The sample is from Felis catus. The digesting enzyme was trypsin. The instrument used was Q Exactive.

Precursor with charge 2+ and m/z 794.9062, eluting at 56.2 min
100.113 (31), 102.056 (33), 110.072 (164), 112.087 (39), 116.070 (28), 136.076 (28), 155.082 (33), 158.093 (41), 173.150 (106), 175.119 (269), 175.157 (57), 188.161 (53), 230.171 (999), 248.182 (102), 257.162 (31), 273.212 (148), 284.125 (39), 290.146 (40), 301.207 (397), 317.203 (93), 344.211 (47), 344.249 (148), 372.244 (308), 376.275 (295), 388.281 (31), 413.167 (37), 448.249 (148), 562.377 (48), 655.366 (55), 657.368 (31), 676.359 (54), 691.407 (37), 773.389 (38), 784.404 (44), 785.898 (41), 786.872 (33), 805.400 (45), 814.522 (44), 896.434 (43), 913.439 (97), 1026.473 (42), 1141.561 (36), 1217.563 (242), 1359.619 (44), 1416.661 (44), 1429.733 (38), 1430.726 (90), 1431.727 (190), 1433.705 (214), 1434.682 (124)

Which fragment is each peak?
- y1 +R, 175.12
- y4 +SSV, 448.25
- y6 +VE, 676.36
- y7 +E, 805.40
- y11, 1217.56
- b1 +(tmt)-A, 301.21
- b2 +A, 372.24
- b5 +PGE, 655.37
- b6 +E, 784.40
- b7 +E, 913.44
- b9 +VE, 1141.56
- y1-NH3, 158.09
- y2-NH3, 257.16
- a1, 273.21
- a2, 344.25
- p-H2O++, 785.90
- int. PGE, 284.13
- int. PGEE, 413.17
- imm. E, 102.06
- imm. R-NH3, 112.09
- cleaved tag, 230.17

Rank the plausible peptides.
  (tmt)-AAPGEEEVESSVR (confident, 99%)

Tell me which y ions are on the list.
y1, y4, y6, y7 and y11.

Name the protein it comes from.
Polymeric immunoglobulin receptor (PIGR, A0ABI7W8F2), residues 576 to 588.

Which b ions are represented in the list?
b1, b2, b5, b6, b7 and b9.